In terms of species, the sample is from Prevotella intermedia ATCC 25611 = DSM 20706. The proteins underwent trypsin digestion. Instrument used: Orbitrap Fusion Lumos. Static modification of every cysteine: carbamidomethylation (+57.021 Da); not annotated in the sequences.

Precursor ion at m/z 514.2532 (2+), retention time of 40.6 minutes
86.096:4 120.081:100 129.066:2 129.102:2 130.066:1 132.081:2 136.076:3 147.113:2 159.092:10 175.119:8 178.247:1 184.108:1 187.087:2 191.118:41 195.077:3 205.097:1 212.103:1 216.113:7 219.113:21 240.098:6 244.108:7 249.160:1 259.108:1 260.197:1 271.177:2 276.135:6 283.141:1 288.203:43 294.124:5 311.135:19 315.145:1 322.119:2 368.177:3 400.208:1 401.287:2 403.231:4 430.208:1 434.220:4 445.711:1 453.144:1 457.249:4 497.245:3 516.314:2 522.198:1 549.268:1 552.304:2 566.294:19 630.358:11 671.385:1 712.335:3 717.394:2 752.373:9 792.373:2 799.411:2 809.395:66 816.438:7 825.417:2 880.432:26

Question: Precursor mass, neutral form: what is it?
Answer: 1026.492 Da, where the mass equals 2 times (m/z − 1.00728).

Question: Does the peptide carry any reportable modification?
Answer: No reportable modification.

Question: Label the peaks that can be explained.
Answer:
175.119	y(1)
288.203	y(2)
403.231	y(3)
566.294	y(4)
752.373	y(5)
809.395	y(6)
880.432	y(7)
219.113	b(2)
276.135	b(3)
271.177	y(2)-NH3
549.268	y(4)-NH3
368.177	y(5)-NH3++
792.373	y(6)-NH3
191.118	a(2)
129.066	AG internal
216.113	GW-CO internal
244.108	GW internal
315.145	AGW internal
522.198	GWYD internal
86.096	immonium L/I
120.081	immonium F
136.076	immonium Y
159.092	immonium W

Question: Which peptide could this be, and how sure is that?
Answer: FAGWYDLR
Probability: 0.99

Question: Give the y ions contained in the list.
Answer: y1, y2, y3, y4, y5, y6 and y7.

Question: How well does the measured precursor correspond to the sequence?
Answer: Calculation gives m/z 514.2534, hence an error of -0.5 ppm.

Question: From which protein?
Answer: Glycosyl transferase (CUB97_02280, A0A2M8M7L8), residues 166 to 173 (not unique: other genes encoding it, 12).

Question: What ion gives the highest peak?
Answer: The peak at m/z 120.081 is the ion immonium F, which here means the immonium ion of phenylalanine.